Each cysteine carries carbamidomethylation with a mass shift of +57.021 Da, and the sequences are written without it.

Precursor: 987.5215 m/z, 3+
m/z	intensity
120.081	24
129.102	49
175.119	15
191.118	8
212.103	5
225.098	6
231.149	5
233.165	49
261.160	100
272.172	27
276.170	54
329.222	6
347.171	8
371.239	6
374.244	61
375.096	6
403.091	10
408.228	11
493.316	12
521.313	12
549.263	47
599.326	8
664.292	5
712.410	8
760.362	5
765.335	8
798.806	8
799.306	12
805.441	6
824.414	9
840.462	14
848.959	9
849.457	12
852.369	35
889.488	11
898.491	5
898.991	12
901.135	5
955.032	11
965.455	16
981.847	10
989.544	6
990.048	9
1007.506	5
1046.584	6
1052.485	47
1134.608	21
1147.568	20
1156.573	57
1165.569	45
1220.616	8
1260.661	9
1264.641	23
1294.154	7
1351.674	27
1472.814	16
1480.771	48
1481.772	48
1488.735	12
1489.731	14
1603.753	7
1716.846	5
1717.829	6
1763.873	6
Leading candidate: LFIFKPNSPSILDHSVISISTDTGSER [0.99]
Modified residues: none; Molecular formula: C132H210N34O43; Monoisotopic mass: 2959.5291 Da; Precursor error: +4.6 ppm; Matched intensity: 75%; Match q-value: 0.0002; Protein match: Dolichyl-diphosphooligosaccharide--protein glycosyltransferase subunit 3 (OST3, P48439); Location: 135-161; Organism: Saccharomyces cerevisiae
Fragment matches:
120.081	24	F immonium
129.102	49	?
175.119	15	y1
191.118	8	?
212.103	5	int(PN)
225.098	6	int(HS)
231.149	5	?
233.165	49	a2
261.160	100	b2
272.172	27	?
276.170	54	int(FK)
329.222	6	?
347.171	8	?
371.239	6	?
374.244	61	b3
375.096	6	?
403.091	10	?
408.228	11	int(FIF)
493.316	12	a4
521.313	12	b4
549.263	47	y5
599.326	8	?
664.292	5	y6
712.410	8	?
760.362	5	?
765.335	8	y7
798.806	8	?
799.306	12	?
805.441	6	b14^2
824.414	9	?
840.462	14	?
848.959	9	b15^2
849.457	12	b15^2+i
852.369	35	y8
889.488	11	b16-H2O^2
898.491	5	b16^2
898.991	12	?
901.135	5	?
955.032	11	b17^2
965.455	16	y9
981.847	10	precursor-NH3^3
989.544	6	b18-H2O^2
990.048	9	b18-H2O^2+i
1007.506	5	y19^2
1046.584	6	b19-NH3^2
1052.485	47	y10
1134.608	21	?
1147.568	20	y11-H2O
1156.573	57	y22^2
1165.569	45	y11
1220.616	8	y23^2
1260.661	9	?
1264.641	23	y12
1294.154	7	y24^2
1351.674	27	y13
1472.814	16	b13
1480.771	48	precursor^2
1481.772	48	?
1488.735	12	y14
1489.731	14	y14+i
1603.753	7	y15
1716.846	5	y16
1717.829	6	?
1763.873	6	?

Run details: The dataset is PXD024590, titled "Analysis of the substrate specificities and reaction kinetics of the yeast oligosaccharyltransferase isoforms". The origin of the sample is Saccharomyces cerevisiae. Experimental condition: strain: BY4742 derivative; material: purified oligosaccharyltransferase complex; genotype: OST3 complex only (ost6 deletion, OST3 overexpression, OST4-1D4 tag); extract: tryptic peptides, EndoH deglycosylated. The proteins underwent trypsin digestion. The measurements used Q Exactive as the mass spectrometer and HCD for fragmentation.